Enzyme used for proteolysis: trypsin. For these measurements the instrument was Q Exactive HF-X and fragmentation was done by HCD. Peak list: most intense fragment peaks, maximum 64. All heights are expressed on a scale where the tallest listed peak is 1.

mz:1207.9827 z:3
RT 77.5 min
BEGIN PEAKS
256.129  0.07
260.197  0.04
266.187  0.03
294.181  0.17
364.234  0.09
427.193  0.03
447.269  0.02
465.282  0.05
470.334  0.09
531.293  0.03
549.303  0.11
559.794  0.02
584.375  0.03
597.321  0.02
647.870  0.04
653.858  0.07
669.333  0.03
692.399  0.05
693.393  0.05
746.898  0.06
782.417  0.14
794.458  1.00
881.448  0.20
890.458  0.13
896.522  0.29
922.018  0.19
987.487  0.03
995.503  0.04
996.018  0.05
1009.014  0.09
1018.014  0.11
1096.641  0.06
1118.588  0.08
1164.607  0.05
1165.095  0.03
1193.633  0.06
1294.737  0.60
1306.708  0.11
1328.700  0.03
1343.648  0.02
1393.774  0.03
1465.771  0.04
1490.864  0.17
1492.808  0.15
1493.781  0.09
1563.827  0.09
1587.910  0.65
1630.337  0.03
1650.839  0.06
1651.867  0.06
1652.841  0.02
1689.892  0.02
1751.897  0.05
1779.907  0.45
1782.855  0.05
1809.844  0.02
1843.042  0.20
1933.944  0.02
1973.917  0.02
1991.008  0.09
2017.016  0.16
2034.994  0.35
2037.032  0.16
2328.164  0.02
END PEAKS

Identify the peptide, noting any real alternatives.
LIHTLDDRTQLWASEPGTPPVPTSLPSQNPILK, near certain

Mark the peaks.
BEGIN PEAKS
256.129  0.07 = internal PGT
260.197  0.04 = y2
266.187  0.03 = unknown
294.181  0.17 = internal PPV
364.234  0.09 = b3
427.193  0.03 = internal PSQN
447.269  0.02 = b4-H2O
465.282  0.05 = b4
470.334  0.09 = y4
531.293  0.03 = unknown
549.303  0.11 = internal PGTPPV
559.794  0.02 = unknown
584.375  0.03 = y5
597.321  0.02 = b10++
647.870  0.04 = y12++
653.858  0.07 = b11++
669.333  0.03 = unknown
692.399  0.05 = unknown
693.393  0.05 = b6
746.898  0.06 = b12++
782.417  0.14 = b13++
794.458  1.00 = y15++
881.448  0.20 = b15-H2O++
890.458  0.13 = b15++
896.522  0.29 = y8
922.018  0.19 = y18++
987.487  0.03 = unknown
995.503  0.04 = unknown
996.018  0.05 = unknown
1009.014  0.09 = b18-H2O++
1018.014  0.11 = b18++
1096.641  0.06 = y10
1118.588  0.08 = unknown
1164.607  0.05 = b21++
1165.095  0.03 = unknown
1193.633  0.06 = b10
1294.737  0.60 = y12
1306.708  0.11 = b11
1328.700  0.03 = unknown
1343.648  0.02 = unknown
1393.774  0.03 = unknown
1465.771  0.04 = unknown
1490.864  0.17 = y14
1492.808  0.15 = b12
1493.781  0.09 = unknown
1563.827  0.09 = b13
1587.910  0.65 = y15
1630.337  0.03 = unknown
1650.839  0.06 = b14
1651.867  0.06 = unknown
1652.841  0.02 = unknown
1689.892  0.02 = unknown
1751.897  0.05 = a15
1779.907  0.45 = b15
1782.855  0.05 = unknown
1809.844  0.02 = unknown
1843.042  0.20 = y18
1933.944  0.02 = unknown
1973.917  0.02 = unknown
1991.008  0.09 = unknown
2017.016  0.16 = b18-H2O
2034.994  0.35 = unknown
2037.032  0.16 = unknown
2328.164  0.02 = unknown
END PEAKS

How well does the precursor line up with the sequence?
Theory gives m/z 1207.9807; the error is then +1.7 ppm.

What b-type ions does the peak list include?
b3, b4, b6, b10, b11, b12, b13, b14, b15, b18 and b21.